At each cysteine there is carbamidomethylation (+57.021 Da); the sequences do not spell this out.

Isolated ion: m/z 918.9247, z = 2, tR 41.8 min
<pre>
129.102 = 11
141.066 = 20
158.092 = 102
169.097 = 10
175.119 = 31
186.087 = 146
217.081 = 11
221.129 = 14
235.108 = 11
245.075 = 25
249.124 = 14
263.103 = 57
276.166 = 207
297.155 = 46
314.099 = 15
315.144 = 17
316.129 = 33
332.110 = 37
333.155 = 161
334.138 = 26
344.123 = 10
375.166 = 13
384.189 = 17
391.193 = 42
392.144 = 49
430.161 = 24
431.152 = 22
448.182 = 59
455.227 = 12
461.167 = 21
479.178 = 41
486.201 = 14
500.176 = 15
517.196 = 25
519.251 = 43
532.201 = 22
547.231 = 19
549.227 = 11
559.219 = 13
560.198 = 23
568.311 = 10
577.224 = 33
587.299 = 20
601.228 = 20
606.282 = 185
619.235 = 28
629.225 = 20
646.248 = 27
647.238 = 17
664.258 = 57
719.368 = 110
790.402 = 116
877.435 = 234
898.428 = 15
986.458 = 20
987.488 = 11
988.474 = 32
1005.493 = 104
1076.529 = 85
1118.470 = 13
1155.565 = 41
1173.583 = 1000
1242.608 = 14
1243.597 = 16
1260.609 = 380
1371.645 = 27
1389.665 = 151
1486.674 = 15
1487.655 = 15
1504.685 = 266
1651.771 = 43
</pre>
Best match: NAFDESPAQSALSQDTR, 0.99
Modified residues: none
Bonds covered: 15 of 16
Protein: Uncharacterized protein (SMACR_07833, A0A8S8ZLC6)
Protein positions: 452-468
Species: Sordaria macrospora
Precursor neutral mass: 1835.835 Da
Order not fixed by the main ion series: N1-A2
What each peak is: y1 = 175.119; y2 = 276.166; y3 = 391.193; y4 = 519.251; y5 = 606.282; y6 = 719.368; y7 = 790.402; y8 = 877.435; y9 = 1005.493; y10 = 1076.529; y11 = 1173.583; y11^2+ = 587.299; y12 = 1260.609; y13 = 1389.665; y14 = 1504.685; b2 = 186.087; b3 = 333.155; b4 = 448.182; b5 = 577.224; b6 = 664.258; b11 = 1118.470; y9-H2O = 987.488; y9-NH3 = 988.474; y11-H2O = 1155.565; y12-H2O = 1242.608; y12-NH3 = 1243.597; y13-H2O = 1371.645; y14-H2O = 1486.674; y14-NH3 = 1487.655; b3-H2O = 315.144; b3-NH3 = 316.129; b4-NH3 = 431.152; b5-H2O = 559.219; b5-NH3 = 560.198; b6-H2O = 646.248; a2 = 158.092; a5 = 549.227; int(PA) = 169.097; int(ES) = 217.081; int(FD-CO) = 235.108; int(DE) = 245.075; int(FD) = 263.103; int(PAQ) = 297.155; int(DES-H2O) = 314.099; int(DES) = 332.110; int(AFD) = 334.138; int(SPAQ) = 384.189; int(FDE) = 392.144; int(PAQSA) = 455.227; int(FDES) = 479.178; int(PAQSAL) = 568.311

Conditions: Material from Sordaria macrospora was analysed. Experimental condition: strain: R19027 (wild type); genotype: wild type; genome: PRJNA391581; material: mycelium; time: 7 days; medium: BMM liquid medium; method: trypsin digestion, pH 8. Proteins were cut into peptides with trypsin.